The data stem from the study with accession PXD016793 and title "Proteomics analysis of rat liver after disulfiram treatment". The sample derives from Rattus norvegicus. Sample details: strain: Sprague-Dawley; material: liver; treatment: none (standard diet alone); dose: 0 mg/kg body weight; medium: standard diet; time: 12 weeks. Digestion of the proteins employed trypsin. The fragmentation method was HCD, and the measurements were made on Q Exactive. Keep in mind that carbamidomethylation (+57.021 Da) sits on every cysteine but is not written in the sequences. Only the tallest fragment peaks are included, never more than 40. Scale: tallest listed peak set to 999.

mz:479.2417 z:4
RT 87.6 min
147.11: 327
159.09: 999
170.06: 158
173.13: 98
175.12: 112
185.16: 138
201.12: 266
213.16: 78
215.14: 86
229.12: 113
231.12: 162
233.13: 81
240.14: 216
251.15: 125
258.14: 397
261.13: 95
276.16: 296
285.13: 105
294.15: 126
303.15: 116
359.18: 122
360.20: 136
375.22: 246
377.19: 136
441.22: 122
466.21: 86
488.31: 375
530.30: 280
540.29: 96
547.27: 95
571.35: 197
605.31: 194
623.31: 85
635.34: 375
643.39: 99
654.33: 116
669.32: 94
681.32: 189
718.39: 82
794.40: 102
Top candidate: EKHLDLENNWM[+15.9949]LVEK
Est. probability: 0.99
Modifications: oxidation on M11 | Theoretical neutral mass: 1912.9353 Da | Precursor mass error: +1.2 ppm | Share of listed intensity explained: 67% | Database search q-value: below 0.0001 | From protein: Adenosine kinase (Adk, Q64640)
Peak labels: 147.11 y1; 276.16 y2; 375.22 y3; 488.31 y4; 635.34 y5; 258.14 b2; 623.31 b5; 547.27 b9^2+; 571.35 y5-64; 240.14 b2-18; 605.31 b5-18; 303.15 b5-18^2+; 718.39 b6-18; 185.16 LV-28 internal; 201.12 LD-28 internal; 213.16 LV internal; 229.12 LD internal; 233.13 M[+15.9949]L-28 internal; 261.13 M[+15.9949]L internal; 360.20 M[+15.9949]LV internal; 159.09 imm(W)
Probably co-isolated: HLETAEILGANIR (3+), giving 175.12 y1; 251.15 b2; 530.30 y5; 643.39 y6; 681.32 b6; 794.40 b7